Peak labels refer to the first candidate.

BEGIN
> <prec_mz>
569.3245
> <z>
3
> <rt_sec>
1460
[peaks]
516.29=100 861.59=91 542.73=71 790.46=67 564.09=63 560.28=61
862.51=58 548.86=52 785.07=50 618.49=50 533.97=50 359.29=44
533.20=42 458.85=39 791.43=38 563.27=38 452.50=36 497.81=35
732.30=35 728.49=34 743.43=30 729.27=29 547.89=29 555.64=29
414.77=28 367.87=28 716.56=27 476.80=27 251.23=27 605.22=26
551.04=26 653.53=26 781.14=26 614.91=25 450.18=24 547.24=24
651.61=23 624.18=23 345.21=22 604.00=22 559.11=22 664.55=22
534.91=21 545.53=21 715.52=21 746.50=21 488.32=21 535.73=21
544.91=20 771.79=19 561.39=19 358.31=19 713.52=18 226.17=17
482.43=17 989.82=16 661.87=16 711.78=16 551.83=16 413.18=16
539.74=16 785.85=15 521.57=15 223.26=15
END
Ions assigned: 618.49 -> y6, 790.46 -> y8 +GD, 861.59 -> y9 +A, 664.55 -> y13^2, 728.49 -> y14^2 +K, 785.07 -> y15^2 +L, 251.23 -> b2 +HL, 359.29 -> b6^2, 458.85 -> b8^2 +QA, 544.91 -> b10^2 +GD, 715.52 -> y7-H2O, 716.56 -> y7-NH3, 223.26 -> a2, 791.43 -> y8 13C, 862.51 -> y9 13C
Peptide candidates:
#1 HLKPQLQAGDVTTLGK	0.99
Molecular formula: C75H128N22O23 | Matched intensity: 30% | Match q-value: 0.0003 | Neutral mass: 1704.952 Da

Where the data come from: Sample species: Eubacterium limosum. The enzyme used for digestion was trypsin. The instrument in this experiment was Orbitrap Fusion. Expect fragment mass errors of up to 0.5 m/z.